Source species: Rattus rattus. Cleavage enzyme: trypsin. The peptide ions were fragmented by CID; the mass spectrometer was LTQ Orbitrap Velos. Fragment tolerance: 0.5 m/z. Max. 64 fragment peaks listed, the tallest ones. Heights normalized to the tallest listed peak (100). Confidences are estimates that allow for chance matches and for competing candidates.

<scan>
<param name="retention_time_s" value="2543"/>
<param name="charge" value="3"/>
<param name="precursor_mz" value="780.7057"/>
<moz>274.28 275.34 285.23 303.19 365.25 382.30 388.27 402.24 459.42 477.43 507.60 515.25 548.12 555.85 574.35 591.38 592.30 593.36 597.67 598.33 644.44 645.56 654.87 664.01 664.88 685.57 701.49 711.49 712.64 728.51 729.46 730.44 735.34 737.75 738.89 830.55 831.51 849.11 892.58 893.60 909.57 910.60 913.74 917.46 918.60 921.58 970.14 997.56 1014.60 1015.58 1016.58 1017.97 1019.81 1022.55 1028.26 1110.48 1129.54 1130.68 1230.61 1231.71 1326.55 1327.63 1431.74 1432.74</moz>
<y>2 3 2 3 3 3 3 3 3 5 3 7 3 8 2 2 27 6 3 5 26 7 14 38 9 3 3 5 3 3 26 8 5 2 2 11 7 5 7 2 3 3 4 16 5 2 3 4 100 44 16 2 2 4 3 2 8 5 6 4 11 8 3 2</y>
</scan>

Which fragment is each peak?
y2-18	285.23
y2	303.19
b4^2	365.25
y3	402.24
b2	477.43
y4	515.25
b3-18	574.35
b3	592.30
b3 M+1	593.36
y5	644.44
y5 M+1	645.56
b8-18^2	654.87
b8^2	664.01
b4	729.46
b4 M+1	730.44
y7	830.55
y7 M+1	831.51
b12^2	849.11
b5	892.58
b5 M+1	893.60
y8	917.46
y8 M+1	918.60
b14^2	970.14
y9	1014.60
y9 M+1	1015.58
b6	1110.48
y10	1129.54
y10 M+1	1130.68
y11	1230.61
y11 M+1	1231.71
b8	1326.55
b8 M+1	1327.63

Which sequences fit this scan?
[+304.2054]-TADHYW[+31.9898]TDPSADELVQR
Estimated confidence: 90%

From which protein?
Small G protein signaling modulator 2 (Sgsm2, A0A0U1RS33, Rattus norvegicus), residues 188 to 204.

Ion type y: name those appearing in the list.
y2, y3, y4, y5, y7, y8, y9, y10 and y11.

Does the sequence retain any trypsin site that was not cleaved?
No missed cleavages.